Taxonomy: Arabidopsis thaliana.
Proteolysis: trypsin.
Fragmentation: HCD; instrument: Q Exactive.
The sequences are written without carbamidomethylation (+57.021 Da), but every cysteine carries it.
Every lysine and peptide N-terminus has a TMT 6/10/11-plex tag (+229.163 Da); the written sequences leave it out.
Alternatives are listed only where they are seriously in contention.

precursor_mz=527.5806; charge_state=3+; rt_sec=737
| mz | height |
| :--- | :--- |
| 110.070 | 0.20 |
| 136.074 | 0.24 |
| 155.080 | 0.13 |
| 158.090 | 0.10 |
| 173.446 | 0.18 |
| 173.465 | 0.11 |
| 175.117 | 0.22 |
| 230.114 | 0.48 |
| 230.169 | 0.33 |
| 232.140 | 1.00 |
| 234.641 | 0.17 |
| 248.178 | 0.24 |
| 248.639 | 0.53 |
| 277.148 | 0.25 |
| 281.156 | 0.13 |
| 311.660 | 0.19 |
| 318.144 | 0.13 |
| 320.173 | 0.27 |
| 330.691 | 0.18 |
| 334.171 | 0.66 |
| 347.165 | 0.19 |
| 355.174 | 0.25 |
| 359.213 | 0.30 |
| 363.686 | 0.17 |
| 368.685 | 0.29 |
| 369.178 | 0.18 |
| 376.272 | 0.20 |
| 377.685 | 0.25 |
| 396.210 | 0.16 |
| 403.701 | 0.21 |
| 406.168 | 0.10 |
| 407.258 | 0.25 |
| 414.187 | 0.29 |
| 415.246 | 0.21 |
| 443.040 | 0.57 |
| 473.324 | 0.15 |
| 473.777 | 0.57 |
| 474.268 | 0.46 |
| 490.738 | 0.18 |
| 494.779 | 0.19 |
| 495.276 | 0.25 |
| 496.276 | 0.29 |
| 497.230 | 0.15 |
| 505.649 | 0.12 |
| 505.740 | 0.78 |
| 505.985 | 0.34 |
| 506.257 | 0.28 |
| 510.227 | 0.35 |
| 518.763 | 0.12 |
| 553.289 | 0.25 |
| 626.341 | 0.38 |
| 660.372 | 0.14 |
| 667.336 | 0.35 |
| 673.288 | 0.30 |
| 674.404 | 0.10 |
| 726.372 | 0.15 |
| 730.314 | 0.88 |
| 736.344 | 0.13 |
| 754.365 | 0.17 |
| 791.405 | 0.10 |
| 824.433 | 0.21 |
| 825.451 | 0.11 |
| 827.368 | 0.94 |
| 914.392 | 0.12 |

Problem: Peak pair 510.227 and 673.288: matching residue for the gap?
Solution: The match is tyrosine (Y): gap 163.061, residue mass 163.063.

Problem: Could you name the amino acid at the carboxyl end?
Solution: R, that is, arginine.

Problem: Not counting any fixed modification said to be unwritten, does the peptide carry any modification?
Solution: Nope.

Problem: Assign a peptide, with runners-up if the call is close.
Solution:
1) EHGNSPGYYDGR (0.99)

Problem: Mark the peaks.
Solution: 110.07 imm H | 136.07 imm Y | 155.08 PG internal | 158.09 y1-17 | 175.12 y1 | 230.17 tag ion | 232.14 y2 | 248.64 b2^2 | 277.15 b3^2 | 318.14 PGY internal | 334.17 b4^2 | 347.17 y3 | 359.21 b1 | 368.69 b5-18^2 | 369.18 b5-17^2 | 377.69 b5^2 | 414.19 y7^2 | 496.28 b2 | 510.23 y4 | 553.29 b3 | 667.34 b4 | 673.29 y5 | 726.37 a5 | 730.31 y6 | 736.34 b5-18 | 754.37 b5 | 827.37 y7 | 914.39 y8

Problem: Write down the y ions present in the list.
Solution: y1, y2, y3, y4, y5, y6, y7 and y8.

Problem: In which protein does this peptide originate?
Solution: Ribulose bisphosphate carboxylase small subunit 1A, chloroplastic (RBCS-1A, P10795), residues 109 to 120.

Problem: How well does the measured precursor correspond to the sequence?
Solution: Theoretical m/z = 527.5812, thus error = -1.2 ppm.

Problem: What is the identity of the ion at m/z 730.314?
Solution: m/z 730.314 is due to y6, that is, the last 6 residues (GYYDGR), charge 1+.